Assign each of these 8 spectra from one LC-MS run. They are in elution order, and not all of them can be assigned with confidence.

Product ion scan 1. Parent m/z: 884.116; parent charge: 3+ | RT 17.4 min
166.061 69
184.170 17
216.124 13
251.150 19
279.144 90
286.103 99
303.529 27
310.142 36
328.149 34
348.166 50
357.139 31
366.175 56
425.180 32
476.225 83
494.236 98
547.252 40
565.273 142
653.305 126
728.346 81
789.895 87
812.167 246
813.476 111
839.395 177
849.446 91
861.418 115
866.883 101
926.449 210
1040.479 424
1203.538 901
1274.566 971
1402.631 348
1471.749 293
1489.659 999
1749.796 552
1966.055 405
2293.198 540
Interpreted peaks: no assignments
Best hit: none found
Observed mass: 2649.326 Da

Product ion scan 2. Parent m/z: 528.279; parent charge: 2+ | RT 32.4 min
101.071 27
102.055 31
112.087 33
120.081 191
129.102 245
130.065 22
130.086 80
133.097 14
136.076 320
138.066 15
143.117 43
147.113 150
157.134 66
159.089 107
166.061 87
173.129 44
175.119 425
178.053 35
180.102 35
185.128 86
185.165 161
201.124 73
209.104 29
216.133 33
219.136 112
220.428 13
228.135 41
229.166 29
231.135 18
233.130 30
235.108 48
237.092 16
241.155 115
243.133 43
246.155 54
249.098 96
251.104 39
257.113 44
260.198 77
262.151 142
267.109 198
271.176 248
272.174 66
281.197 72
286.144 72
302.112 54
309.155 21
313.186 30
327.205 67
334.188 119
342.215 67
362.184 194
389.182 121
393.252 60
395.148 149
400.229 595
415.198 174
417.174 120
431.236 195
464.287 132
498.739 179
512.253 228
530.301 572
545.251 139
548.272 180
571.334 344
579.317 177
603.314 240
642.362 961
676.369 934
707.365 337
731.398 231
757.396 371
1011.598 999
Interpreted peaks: no assignments
Best hit: unidentified
Observed mass: 1054.543 Da

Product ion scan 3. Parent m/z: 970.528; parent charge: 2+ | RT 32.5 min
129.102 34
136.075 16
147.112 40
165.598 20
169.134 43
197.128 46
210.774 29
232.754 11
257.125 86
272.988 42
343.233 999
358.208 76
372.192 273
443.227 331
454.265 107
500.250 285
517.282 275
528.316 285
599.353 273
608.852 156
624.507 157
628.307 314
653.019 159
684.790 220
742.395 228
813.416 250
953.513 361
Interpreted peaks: no assignments
Best hit: not identified
Observed mass: 1939.041 Da

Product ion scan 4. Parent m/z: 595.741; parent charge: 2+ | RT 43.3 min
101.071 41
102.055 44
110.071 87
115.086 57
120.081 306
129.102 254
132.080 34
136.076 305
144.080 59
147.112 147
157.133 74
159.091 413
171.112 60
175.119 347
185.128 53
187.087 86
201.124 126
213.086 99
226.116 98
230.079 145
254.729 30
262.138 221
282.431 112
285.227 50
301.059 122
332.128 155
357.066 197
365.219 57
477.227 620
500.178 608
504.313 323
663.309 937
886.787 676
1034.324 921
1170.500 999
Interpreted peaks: {"y1 +K": 147.112, "y2 +D": 262.138, "y4 +SQ": 477.227, "y5 +W": 663.309, "y1-H2O": 129.102, "Q immonium": 101.071, "W immonium": 159.091}
Best hit: (-17.03)-QDDWWSQDK (prob. 75%)
Observed mass: 1189.467 Da

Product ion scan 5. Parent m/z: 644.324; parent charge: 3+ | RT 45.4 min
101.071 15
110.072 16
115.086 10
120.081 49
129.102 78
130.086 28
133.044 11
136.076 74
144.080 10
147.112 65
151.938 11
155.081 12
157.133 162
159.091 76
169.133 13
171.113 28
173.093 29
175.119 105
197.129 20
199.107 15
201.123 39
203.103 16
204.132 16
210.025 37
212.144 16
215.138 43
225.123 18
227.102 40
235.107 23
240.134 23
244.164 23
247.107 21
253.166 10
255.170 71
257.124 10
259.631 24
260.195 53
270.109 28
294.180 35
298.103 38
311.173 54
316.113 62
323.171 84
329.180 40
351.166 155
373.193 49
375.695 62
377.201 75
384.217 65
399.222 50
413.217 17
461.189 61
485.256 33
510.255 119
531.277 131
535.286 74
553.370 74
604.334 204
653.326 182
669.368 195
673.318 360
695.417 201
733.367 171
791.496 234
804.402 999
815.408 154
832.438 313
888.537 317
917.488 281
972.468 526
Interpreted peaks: {"y1 +K": 147.112, "y2 +I": 260.195, "y6": 604.334, "y7 +E": 733.367, "y8 +A": 804.402, "y13(2+)": 653.326, "b2 +VA": 171.113, "b4 +VN": 384.217, "y1-H2O": 129.102, "y1-NH3": 130.086, "DAE-H2O internal": 298.103, "DAE internal": 316.113, "Q immonium": 101.071}
Best hit: VAVNNQTATLDAEDSAAIK (prob. 70%)
Observed mass: 1929.950 Da

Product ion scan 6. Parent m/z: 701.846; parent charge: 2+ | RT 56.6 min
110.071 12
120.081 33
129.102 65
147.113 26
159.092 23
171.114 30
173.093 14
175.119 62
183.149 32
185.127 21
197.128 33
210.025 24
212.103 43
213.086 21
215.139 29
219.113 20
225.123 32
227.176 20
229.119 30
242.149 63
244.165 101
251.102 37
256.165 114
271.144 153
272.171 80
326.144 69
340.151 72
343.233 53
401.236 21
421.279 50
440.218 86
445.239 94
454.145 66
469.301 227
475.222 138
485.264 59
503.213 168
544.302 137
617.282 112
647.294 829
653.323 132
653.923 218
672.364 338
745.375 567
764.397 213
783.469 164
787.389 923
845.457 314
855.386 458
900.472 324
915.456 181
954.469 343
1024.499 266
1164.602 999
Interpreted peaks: no assignments
Best hit: no confident match
Observed mass: 1401.677 Da

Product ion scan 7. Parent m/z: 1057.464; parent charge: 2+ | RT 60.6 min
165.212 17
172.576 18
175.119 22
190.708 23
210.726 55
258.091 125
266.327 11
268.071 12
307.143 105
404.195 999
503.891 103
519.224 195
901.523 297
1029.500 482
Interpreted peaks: {"y1 +R": 175.119, "y4 +DGG": 404.195, "y5 +D": 519.224}
Best hit: EVARHNGGVDSDSDRDDGGR (prob. 45%)
Observed mass: 2112.913 Da

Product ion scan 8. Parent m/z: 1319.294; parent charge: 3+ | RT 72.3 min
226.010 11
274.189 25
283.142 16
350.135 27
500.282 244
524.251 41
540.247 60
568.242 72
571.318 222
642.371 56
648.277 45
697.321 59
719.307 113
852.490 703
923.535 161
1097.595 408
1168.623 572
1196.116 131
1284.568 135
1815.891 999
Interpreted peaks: no assignments
Best hit: none found
Observed mass: 3954.860 Da

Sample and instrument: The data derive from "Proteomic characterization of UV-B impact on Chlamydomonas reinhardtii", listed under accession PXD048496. The sample material stems from Chlamydomonas reinhardtii. Cells disrupted with glass beads; membrane-enriched pellet solubilized in SDS/Laemmli, stacked in NuPAGE gel, in-gel trypsin digestion; nanoLC-MS/MS on a C18 column with 120-min gradient, Q Exactive HF, label-free. Experimental condition: material: cells, membrane-enriched pellet; treatment: UV-B; time: 16 h; medium: High Salt Medium. For digestion, trypsin was used. The mass spectrometer used for acquisition was Q Exactive HF.